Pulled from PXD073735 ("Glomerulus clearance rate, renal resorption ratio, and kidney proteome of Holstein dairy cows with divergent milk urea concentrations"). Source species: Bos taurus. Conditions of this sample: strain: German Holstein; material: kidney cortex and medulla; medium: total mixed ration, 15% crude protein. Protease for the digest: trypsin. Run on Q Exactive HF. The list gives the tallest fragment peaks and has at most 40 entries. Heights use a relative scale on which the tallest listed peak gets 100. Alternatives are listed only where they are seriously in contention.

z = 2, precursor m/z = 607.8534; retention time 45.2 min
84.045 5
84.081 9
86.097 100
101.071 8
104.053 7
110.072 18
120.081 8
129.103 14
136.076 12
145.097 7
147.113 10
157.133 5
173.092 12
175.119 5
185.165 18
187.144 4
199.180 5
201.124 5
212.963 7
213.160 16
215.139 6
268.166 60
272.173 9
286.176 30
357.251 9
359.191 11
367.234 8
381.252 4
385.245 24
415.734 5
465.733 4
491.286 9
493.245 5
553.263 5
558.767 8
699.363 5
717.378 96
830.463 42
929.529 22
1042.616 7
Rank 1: ATIVLPEGTSVK - 99%
Calculated mass: 1213.6918 Da
Precursor error: +0.4 ppm
Bond coverage: 6 of 11
Protein match: L-serine deaminase (SDSL, A5PKH5)
Precursor neutral mass: 1213.692 Da
Stretches of unproven order: A1-T2, P6-E7, G8-V11
Matched peaks:
* 84.045 = immonium E-H2O
* 84.081 = immonium K-NH3
* 86.097 = immonium L/I
* 129.103 = y(1)-H2O
* 145.097 = a(2)
* 147.113 = y(1)
* 173.092 = b(2)
* 185.165 = internal IV-CO
* 187.144 = internal TI-CO
* 213.160 = internal IV
* 215.139 = internal TI
* 268.166 = b(3)-H2O
* 286.176 = b(3)
* 357.251 = a(4)
* 359.191 = y(7)++
* 367.234 = b(4)-H2O
* 385.245 = b(4)
* 415.734 = y(8)++
* 491.286 = y(5)
* 699.363 = y(7)-H2O
* 717.378 = y(7)
* 830.463 = y(8)
* 929.529 = y(9)
* 1042.616 = y(10)